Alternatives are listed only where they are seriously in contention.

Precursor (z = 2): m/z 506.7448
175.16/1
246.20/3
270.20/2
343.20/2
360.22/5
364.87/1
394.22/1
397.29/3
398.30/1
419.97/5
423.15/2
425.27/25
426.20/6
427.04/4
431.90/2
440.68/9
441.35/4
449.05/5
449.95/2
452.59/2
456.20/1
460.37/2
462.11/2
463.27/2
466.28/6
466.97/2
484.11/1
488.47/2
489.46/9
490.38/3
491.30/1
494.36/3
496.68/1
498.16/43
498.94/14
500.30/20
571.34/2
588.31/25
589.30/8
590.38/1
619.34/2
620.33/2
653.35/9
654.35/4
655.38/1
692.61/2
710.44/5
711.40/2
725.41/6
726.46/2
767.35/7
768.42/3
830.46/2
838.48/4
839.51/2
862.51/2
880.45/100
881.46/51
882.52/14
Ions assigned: y2 (246.20); y4 (360.22); y6 (588.31); y7 (725.41); y8 (838.48); y8(2+) (419.97); b4 (425.27); b6 (653.35); b7 (710.44); b8 (767.35); b9 (880.45); b9(2+) (440.68); a4 (397.29); a5 (494.36); precursor-18(2+) (498.16); b4+i (426.20); y6+i (589.30); b6+i (654.35); b7+i (711.40); y7+i (726.46); b8+i (768.42); y8+i (839.51); b9+i (881.46)
What it could be:
1) SSLHPMGGLN	firm, 99%
Calculated mass: 1011.4808 Da | Intensity explained: 73% | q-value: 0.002 | Source protein: CUGBP Elav-like family member 1 (CELF1, Q92879) | Observed mass: 1011.475 Da | Specificity: one end was not made by the enzyme | Stretches of unproven order: P5-M6

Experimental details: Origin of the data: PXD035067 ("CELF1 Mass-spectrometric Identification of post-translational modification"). The sample analysed here came from Homo sapiens. Experimental condition: strain: MCF-10A; material: cells, GFP-CELF1 immunoprecipitate gel band; genotype: overexpression of GFP-tagged wild-type CELF1; extract: chymotrypsin digest. Proteolysis was carried out with chymotrypsin. Spectra were recorded on Orbitrap Fusion Lumos using CID fragmentation. Low-resolution MS/MS; allow 0.5 m/z on fragment masses.